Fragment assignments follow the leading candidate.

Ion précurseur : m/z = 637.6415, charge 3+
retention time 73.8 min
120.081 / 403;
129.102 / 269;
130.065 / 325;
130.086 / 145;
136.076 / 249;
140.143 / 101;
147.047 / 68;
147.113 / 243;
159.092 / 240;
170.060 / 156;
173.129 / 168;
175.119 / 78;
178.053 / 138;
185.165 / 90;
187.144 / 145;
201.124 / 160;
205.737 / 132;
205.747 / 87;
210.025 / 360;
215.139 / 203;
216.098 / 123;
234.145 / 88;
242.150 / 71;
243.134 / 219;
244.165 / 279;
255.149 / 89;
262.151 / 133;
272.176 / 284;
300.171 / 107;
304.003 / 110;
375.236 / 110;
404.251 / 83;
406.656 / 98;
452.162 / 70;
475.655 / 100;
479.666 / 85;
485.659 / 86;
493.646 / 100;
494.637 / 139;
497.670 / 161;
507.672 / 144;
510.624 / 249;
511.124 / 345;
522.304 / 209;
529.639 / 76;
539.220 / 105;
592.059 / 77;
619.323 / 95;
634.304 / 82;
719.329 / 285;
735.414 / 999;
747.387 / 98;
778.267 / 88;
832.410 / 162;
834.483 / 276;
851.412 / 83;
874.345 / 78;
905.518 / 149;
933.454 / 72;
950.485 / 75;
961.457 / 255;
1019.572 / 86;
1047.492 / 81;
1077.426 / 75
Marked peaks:
immonium F 120.081
immonium W 159.092
y1 175.119
y2 262.151
a2 272.176
b2 300.171
y3 375.236
y4 522.304
y5-NH3 619.323
y6 735.414
y7 834.483
b7-H2O 874.345
y8 905.518
y9 1019.572
b9 1077.426
Peptide call: WLSDEC(+57.02)TNAVVNFLSR (99%)
Elemental formula: C83H127N23O27S | Theoretical neutral mass: 1909.8992 Da | Mass error: +1.8 ppm | Share of listed intensity explained: 32% | Cleavages seen: 9 of 15 | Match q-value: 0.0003 | From protein: Enoyl-CoA delta isomerase 2 (ECI2, O75521) | Location: 375-390 | Observed mass: 1909.903 Da | Stretches of unproven order: W1-L2, S3-T7, V11-N12

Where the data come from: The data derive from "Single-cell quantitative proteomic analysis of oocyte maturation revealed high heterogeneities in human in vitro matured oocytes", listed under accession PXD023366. The material is from Homo sapiens. Experimental condition: material: oocyte (single cell); time: germinal vesicle stage; treatment: none (immature). Digested with trypsin. Tandem mass spectra were obtained on Q Exactive HF by means of HCD fragmentation.